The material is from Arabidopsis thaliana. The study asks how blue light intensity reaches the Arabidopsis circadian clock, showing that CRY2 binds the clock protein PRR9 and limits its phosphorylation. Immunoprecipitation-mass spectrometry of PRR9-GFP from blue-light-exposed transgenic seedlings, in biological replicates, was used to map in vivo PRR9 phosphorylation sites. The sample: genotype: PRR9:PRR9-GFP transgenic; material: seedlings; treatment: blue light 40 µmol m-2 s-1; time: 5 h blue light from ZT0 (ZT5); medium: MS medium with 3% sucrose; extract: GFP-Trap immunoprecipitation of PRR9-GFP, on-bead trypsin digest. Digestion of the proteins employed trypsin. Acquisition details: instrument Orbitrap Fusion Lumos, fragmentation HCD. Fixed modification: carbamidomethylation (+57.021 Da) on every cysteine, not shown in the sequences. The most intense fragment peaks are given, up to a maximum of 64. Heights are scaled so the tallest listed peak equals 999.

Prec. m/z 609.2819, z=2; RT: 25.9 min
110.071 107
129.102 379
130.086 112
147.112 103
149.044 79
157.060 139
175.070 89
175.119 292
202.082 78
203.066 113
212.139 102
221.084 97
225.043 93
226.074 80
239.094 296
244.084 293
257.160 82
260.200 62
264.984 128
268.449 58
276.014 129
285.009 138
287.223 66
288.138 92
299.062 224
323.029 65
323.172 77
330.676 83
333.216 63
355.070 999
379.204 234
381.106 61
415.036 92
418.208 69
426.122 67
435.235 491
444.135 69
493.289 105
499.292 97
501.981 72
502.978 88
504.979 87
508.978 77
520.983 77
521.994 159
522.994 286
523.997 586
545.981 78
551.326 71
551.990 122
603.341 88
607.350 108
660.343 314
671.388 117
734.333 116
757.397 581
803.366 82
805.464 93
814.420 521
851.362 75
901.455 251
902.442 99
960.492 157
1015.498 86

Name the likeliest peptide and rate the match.
SDNSGPPQPYR
Certainty: confident

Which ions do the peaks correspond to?
757.397 is y(6)+, 814.420 is y(7)+, 435.235 is y(3)+, 660.343 is y(5)+, 175.119 is y(1)+, 901.455 is y(8)+, 379.204 is y(6)++, 203.066 is b(2)+, 175.070 is a(2)+, 1015.498 is y(9)+, 330.676 is y(5)++, 323.172 is int. PPQ, 418.208 is y(3)-NH3+, 444.135 is b(5)-NH3+

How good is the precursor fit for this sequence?
By calculation the m/z is 609.2809, which means an error of +1.6 ppm.

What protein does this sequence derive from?
NF-X1-type zinc finger protein NFXL1 (NFXL1, Q9SY59), residues 128 to 138.